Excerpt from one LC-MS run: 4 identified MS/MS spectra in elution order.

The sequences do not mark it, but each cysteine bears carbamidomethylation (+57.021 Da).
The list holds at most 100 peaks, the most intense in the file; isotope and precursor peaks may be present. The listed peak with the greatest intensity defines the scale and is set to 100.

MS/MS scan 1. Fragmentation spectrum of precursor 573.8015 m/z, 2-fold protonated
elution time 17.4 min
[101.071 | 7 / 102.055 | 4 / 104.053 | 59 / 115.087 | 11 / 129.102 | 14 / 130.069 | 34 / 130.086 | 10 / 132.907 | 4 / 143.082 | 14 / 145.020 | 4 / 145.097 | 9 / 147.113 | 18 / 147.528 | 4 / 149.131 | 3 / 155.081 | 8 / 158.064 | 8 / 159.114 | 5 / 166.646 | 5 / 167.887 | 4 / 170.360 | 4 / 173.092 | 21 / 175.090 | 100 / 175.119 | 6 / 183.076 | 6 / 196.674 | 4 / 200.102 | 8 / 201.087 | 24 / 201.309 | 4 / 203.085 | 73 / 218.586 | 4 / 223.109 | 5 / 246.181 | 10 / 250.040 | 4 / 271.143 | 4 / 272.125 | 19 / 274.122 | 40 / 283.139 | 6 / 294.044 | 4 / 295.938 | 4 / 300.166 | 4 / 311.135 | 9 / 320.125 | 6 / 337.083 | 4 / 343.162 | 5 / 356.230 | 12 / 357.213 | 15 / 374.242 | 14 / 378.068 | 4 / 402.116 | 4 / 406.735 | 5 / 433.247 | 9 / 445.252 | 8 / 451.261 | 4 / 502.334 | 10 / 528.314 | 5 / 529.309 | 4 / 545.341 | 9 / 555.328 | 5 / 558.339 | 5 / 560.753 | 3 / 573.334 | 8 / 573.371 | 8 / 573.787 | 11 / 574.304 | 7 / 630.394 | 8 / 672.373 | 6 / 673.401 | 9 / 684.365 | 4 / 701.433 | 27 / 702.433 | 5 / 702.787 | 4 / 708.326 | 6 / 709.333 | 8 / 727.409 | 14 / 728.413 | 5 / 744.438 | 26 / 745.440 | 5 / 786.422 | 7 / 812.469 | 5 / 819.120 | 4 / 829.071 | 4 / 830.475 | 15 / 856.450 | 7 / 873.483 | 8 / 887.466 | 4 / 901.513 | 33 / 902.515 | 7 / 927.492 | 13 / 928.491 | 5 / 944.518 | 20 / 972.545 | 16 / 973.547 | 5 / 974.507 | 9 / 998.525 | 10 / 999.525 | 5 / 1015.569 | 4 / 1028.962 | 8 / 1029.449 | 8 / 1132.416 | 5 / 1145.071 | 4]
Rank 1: MAAEAQK[+43.0058]QVK
ID confidence: strong, 95%
PTMs: carbamylation on K7
Monoisotopic mass: 1145.5863 Da
Precursor mass error: +1.9 ppm
Measured neutral mass: 1145.588 Da
Residues whose order the peaks leave open: M1-A2
Annotated peaks:
175.090  a2
203.085  b2
104.053  immonium M
274.122  b3
744.438  y6
201.087  internal AE
173.092  internal AE-CO
944.518  y8
272.125  internal AAE
147.113  y1
357.213  y3-NH3
129.102  y1-H2O
374.242  y3
727.409  y6-NH3
143.082  internal AA
927.492  y8-NH3
356.230  y3-H2O
115.087  internal AA-CO
998.525  y9-NH3
130.086  y1-NH3
246.181  y2
545.341  y4
673.401  y5
200.102  internal AQ
873.483  y7
101.071  immonium Q
856.450  y7-NH3
183.076  internal AE-H2O
528.314  y4-NH3
343.162  internal AAEA
928.491  y8-NH3 13C
728.413  y6-NH3 13C
745.440  y6 13C
999.525  y9-NH3 13C
300.166  internal QK[+43.0058]
102.055  immonium E

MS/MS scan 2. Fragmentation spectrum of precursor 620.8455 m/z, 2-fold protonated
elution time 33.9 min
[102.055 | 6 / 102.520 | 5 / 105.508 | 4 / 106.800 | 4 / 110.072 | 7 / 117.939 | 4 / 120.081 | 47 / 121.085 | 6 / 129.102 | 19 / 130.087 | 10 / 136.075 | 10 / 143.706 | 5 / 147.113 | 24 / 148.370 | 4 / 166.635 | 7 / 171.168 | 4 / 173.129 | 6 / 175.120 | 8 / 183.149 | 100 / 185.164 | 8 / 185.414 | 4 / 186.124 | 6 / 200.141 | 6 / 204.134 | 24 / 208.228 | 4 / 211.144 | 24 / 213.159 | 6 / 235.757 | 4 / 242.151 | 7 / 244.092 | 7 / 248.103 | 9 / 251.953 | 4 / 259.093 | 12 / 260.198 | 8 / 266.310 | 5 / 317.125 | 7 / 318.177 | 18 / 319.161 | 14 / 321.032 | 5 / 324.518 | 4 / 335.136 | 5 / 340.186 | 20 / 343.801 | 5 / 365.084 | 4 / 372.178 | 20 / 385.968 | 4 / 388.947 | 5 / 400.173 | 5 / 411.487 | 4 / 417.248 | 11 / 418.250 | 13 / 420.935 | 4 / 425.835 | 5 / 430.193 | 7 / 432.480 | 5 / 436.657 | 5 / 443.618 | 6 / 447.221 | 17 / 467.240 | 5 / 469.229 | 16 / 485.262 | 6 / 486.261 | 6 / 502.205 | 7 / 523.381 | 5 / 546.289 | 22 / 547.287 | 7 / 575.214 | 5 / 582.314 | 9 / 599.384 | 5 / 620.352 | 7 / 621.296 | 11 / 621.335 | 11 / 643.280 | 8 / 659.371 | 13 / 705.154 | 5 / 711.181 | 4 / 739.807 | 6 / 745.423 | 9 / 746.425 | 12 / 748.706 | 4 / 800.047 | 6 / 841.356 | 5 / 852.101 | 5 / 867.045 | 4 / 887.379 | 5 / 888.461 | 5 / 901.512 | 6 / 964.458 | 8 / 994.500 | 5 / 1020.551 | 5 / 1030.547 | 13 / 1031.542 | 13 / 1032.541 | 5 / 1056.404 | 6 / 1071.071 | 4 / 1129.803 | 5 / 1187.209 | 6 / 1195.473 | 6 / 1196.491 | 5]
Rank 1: PIEEIIVQN[+0.9840]GK
ID confidence: strong, 95%
PTMs: deamidation on N9
Monoisotopic mass: 1239.6711 Da
Precursor mass error: +4.3 ppm
Taxon: Homo sapiens
Measured neutral mass: 1239.676 Da
Residues whose order the peaks leave open: P1-I2
Annotated peaks:
183.149  a2
211.144  b2
147.113  y1
204.134  y2
546.289  y5
340.186  b3
372.178  internal IEE
129.102  y1-H2O
447.221  y4
469.229  b4
319.161  y3
1031.542  y9 13C
1030.547  y9
659.371  y6
130.087  y1-NH3
582.314  b5
430.193  y4-NH3
547.287  y5 13C
485.262  internal IEEI
102.055  immonium E
186.124  y2-H2O
1032.541  y9 13C2

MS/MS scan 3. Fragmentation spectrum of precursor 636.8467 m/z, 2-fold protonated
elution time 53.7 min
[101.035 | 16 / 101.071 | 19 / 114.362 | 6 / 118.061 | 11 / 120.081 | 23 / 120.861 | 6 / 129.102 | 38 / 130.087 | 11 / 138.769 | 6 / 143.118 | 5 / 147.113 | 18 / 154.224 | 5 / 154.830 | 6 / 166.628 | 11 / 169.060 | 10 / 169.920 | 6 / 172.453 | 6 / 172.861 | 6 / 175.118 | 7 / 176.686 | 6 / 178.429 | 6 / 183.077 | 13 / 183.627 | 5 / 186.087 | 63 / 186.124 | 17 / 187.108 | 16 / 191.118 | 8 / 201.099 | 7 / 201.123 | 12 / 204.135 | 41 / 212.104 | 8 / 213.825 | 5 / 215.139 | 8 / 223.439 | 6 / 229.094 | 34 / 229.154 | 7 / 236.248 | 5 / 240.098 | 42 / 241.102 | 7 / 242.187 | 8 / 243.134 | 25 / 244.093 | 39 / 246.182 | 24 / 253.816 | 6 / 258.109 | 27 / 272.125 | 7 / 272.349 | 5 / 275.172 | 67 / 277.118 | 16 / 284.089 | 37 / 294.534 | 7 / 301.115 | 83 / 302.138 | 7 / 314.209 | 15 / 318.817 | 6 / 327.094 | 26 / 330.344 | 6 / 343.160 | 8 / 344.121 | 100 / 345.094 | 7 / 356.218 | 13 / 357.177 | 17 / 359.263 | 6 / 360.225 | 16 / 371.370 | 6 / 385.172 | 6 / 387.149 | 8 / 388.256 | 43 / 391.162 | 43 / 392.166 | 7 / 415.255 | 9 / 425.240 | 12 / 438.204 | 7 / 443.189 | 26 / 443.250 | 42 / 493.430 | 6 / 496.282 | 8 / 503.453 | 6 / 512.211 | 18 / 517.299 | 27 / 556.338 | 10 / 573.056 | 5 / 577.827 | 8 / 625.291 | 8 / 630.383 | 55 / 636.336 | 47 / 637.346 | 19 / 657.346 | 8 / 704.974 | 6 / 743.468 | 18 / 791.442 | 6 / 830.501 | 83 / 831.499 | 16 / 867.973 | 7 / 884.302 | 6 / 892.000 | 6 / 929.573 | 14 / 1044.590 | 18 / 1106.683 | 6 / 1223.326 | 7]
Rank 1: [+43.0058]-GQDVSILEIAGK
ID confidence: very strong, 99%
PTMs: carbamylation on the N-terminus
Monoisotopic mass: 1271.6721 Da
Precursor mass error: +5.3 ppm
Taxon: Homo sapiens
Measured neutral mass: 1271.679 Da
Residues whose order the peaks leave open: none
Annotated peaks:
344.121  b3
830.501  y8
275.172  y3
630.383  y6
388.256  y4
443.250  internal SILE
204.135  y2
129.102  y1-H2O
229.094  b2
517.299  y5
327.094  b3-NH3
443.189  b4
101.071  immonium Q
1044.590  y10
512.211  b5-H2O
147.113  y1
743.468  y7
186.124  y2-H2O
831.499  y8 13C
101.035  b1
187.108  y2-NH3
314.209  internal SIL
929.573  y9
356.218  internal ILE
130.087  y1-NH3
343.160  internal QDV
625.291  b6-H2O
577.827  y11-H2O^2
201.099  a2
302.138  internal DVS

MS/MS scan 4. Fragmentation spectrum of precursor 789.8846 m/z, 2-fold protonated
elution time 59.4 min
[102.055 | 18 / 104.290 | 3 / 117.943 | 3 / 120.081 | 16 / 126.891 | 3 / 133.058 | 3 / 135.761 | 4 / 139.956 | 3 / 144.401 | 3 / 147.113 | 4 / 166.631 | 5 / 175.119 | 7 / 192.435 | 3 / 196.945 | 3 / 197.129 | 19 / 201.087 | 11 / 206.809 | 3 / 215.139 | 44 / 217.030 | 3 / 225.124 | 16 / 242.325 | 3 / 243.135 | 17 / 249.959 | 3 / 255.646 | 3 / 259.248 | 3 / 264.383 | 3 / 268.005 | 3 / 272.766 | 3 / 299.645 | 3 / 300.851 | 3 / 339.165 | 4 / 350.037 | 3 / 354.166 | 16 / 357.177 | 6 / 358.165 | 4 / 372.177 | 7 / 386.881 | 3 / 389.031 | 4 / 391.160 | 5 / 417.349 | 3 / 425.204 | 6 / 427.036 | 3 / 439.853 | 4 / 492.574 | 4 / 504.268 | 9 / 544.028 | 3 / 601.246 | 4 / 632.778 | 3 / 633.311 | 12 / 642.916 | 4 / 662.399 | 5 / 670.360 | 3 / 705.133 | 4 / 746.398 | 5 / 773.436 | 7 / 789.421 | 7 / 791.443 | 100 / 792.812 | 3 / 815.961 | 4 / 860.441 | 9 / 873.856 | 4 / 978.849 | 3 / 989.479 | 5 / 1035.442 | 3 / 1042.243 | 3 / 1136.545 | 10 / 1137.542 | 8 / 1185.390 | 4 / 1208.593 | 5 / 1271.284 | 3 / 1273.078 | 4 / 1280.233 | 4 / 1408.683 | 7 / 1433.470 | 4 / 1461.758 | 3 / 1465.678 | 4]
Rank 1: ELQ[+0.9840]AFENIEDEIK
ID confidence: very strong, 99%
PTMs: deamidation on Q3
Monoisotopic mass: 1577.7461 Da
Precursor mass error: +5.4 ppm
Taxon: Homo sapiens
Measured neutral mass: 1577.755 Da
Residues whose order the peaks leave open: E1-L2, D10-I12
Annotated peaks:
215.139  a2
102.055  a1
243.135  b2
225.124  b2-H2O
120.081  immonium F
354.166  b3-H2O
633.311  y5
201.087  internal Q[+0.9840]A
1136.545  y9
860.441  y7
504.268  y4
1137.542  y9 13C
372.177  b3
357.177  internal ENI
425.204  b4-H2O
746.398  y6
989.479  y8
391.160  internal FEN
339.165  internal ENI-H2O
358.165  internal IED
147.113  y1

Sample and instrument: Sample: Homo sapiens. Sample conditions: clinical group: histologically normal; time: adult; material: esophagus; extract: basic reversed-phase peptide fractionation; method: basic reversed-phase fractionation, LTQ Orbitrap Velos; fraction: 08. Peptides were generated by digestion with trypsin. Fragmentation: HCD.